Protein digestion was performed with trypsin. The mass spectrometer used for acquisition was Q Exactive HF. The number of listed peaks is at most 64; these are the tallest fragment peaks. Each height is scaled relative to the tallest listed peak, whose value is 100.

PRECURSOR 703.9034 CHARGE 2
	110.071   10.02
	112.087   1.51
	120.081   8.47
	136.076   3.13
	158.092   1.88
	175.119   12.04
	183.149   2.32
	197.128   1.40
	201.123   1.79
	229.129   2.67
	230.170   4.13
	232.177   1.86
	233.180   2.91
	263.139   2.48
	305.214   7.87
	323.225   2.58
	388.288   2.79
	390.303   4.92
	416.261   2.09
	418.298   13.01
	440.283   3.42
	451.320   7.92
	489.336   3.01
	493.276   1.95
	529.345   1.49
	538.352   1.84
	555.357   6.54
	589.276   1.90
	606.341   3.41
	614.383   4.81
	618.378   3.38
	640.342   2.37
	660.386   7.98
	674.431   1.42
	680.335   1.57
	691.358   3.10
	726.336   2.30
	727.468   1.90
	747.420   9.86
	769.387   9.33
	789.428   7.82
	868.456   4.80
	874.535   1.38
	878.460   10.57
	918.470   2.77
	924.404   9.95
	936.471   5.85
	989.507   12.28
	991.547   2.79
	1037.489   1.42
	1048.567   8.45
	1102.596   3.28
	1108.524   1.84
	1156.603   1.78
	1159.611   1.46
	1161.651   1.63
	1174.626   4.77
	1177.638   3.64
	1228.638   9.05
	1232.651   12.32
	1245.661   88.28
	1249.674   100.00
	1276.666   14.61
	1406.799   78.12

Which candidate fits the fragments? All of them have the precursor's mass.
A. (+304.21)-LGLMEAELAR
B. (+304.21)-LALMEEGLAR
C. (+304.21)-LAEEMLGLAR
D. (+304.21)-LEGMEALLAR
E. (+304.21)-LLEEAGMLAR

Option: C; peptide: (+304.21)-LAEEMLGLAR. Matches among the b and y ions: 5 for A, 9 for B, 15 for C, 5 for D and 5 for E.

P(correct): 99%
Fragment matches:
175.119	y1
416.261	y4
529.345	y5
660.386	y6
789.428	y7
918.470	y8
989.507	y9
418.298	b1
489.336	b2
618.378	b3
747.420	b4
878.460	b5
991.547	b6
1048.567	b7
1161.651	b8
158.092	y1-NH3
229.129	y2-NH3
390.303	a1
1406.799	precursor
112.087	Imm-R-NH3
305.214	intact tag